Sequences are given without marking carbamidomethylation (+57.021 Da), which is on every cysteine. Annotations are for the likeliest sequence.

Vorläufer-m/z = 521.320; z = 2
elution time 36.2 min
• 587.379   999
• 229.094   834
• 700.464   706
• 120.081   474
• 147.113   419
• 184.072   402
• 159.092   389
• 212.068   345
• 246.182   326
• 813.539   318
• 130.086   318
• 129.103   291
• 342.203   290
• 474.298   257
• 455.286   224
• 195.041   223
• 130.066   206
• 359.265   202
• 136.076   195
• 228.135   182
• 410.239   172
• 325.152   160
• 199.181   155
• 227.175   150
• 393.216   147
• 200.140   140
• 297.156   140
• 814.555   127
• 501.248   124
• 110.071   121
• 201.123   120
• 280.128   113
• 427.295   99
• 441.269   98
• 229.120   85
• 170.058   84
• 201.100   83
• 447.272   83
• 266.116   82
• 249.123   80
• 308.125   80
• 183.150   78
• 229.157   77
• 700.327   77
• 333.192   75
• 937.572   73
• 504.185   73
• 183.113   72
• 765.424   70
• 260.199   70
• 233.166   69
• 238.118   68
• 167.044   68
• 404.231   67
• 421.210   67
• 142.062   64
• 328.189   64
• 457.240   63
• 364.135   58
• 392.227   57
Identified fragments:
* 129.103 = y1-H2O
* 130.086 = y1-NH3
* 147.113 = y1
* 199.181 = LI-CO internal
* 200.140 = NL-CO internal
* 201.100 = a2
* 201.123 = LD-CO internal
* 212.068 = b2-NH3
* 227.175 = LI internal
* 228.135 = NL internal
* 229.094 = b2
* 229.120 = LD internal
* 229.157 = y2-NH3
* 246.182 = y2
* 325.152 = b3-NH3
* 328.189 = DIV internal
* 342.203 = ILD internal
* 359.265 = y3
* 441.269 = LDIV internal
* 455.286 = LILD internal
* 474.298 = y4
* 587.379 = y5
* 700.464 = y6
* 813.539 = y7
What it could be:
1) NNLILDIVK: 99%
Modifications: none
Elemental formula: C47H84N12O14
Matched intensity: 60%
Cleavages seen: 7 of 8
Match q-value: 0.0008
Precursor neutral mass: 1040.625 Da
Stretches of unproven order: none

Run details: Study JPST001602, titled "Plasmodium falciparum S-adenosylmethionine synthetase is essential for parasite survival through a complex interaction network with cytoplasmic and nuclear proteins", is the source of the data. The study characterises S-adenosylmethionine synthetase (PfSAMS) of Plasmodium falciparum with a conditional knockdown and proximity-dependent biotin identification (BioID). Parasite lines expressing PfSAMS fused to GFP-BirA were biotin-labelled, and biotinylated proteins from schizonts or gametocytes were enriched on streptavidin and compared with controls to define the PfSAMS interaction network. Protease: trypsin. The peptide ions were fragmented by HCD.